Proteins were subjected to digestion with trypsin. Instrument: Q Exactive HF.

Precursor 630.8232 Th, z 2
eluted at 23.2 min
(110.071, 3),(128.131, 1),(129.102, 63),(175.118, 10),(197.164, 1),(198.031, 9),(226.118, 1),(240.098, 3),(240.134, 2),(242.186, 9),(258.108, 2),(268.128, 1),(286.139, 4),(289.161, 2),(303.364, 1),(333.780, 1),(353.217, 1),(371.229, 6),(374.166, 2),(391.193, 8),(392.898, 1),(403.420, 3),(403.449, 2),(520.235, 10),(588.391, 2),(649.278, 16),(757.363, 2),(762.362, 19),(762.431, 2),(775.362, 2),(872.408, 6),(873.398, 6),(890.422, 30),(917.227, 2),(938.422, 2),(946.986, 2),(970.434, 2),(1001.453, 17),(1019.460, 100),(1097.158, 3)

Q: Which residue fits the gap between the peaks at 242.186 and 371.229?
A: The interval measures 129.043 and matches glutamate (E), residue mass 129.043.

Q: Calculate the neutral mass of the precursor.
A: The m/z less the proton mass (1.00728), all multiplied by 2, is 1259.632 Da.

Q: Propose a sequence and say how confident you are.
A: LKEQLEESER (prob. 0.99)

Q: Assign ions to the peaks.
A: y8 (1019.460), y7 (890.422), y6 (762.362), y8-H2O (1001.453), y5 (649.278), y1 (175.118), y4 (520.235), b2 (242.186), y3 (391.193), b3 (371.229), y7-H2O (872.408), y7-NH3 (873.398), int. EQ-H2O (240.098), y3-NH3 (374.166), int. EQ (258.108), b3-H2O (353.217)

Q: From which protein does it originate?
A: Paramyosin (A0A3Q0KFC9), residues 1500 to 1509; the same sequence is also encoded elsewhere (other genes: 1).

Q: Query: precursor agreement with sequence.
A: By calculation the m/z is 630.8251, which means an error of -3.1 ppm.